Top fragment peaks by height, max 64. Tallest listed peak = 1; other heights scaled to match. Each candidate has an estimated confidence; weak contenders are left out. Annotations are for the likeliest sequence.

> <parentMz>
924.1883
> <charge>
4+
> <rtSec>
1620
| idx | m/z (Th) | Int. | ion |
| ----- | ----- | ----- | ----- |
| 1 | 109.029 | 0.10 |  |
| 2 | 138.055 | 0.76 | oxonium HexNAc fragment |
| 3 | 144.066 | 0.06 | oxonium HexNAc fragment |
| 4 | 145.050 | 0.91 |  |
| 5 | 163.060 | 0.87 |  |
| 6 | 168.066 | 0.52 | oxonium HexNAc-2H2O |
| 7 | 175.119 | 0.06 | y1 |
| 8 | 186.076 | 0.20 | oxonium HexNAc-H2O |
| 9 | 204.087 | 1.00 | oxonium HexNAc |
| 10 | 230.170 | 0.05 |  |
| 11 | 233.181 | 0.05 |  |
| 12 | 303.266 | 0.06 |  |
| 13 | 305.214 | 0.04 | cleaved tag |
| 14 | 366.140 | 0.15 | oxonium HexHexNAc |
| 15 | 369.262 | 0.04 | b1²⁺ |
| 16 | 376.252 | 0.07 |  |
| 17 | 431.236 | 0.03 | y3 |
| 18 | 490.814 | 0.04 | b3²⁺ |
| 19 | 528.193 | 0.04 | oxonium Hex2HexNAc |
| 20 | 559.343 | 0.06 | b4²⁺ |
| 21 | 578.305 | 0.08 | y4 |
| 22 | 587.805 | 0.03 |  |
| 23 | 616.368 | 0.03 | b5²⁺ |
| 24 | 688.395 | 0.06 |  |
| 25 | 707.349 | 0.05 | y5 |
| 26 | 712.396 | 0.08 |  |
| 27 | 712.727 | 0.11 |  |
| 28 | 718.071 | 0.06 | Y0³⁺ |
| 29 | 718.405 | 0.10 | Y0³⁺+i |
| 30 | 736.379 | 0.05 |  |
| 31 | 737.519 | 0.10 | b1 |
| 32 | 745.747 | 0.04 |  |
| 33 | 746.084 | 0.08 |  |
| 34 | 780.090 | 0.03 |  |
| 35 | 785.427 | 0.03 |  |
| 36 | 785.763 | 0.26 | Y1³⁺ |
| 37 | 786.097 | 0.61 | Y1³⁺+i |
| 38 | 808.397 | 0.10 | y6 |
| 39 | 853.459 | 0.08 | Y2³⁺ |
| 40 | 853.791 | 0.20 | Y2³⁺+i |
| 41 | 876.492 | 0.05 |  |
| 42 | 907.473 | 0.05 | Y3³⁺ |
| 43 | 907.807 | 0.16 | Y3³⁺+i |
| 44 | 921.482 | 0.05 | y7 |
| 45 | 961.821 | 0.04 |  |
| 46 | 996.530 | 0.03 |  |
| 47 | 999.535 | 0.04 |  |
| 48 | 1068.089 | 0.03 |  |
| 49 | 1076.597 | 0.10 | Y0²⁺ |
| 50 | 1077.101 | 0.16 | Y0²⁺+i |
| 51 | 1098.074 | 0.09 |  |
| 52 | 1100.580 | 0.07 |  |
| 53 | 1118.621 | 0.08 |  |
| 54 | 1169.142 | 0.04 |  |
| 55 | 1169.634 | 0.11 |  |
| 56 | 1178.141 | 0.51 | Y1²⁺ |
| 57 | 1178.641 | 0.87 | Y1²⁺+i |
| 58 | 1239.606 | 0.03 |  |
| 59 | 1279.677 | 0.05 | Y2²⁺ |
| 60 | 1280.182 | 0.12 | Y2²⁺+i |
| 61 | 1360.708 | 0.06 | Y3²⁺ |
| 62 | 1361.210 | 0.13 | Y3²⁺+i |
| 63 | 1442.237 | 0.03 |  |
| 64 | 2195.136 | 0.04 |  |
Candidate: (+304.21)-K(+304.21)WGHN(+1540.53)ITEFQQR isolated at M+1 (confidence 90%)
Mods: a TMTpro tag on the N-terminus, a TMTpro tag on K1 and an N-glycan of composition HexNAc2Hex7 on N5 | Formula: C143[13C]14H248N26[15N]4O70 | Explained intensity: 68% | Bond coverage: 9 of 11 | Protein's organism: Homo sapiens

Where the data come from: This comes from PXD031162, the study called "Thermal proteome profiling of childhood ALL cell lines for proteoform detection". Taxon: Homo sapiens. Experimental condition: material: cells; health: childhood B cell precursor acute lymphoblastic leukemia; extract: soluble protein after heat treatment; fraction: 56. The digest was prepared with trypsin. Run on Q Exactive HF, fragmented with HCD.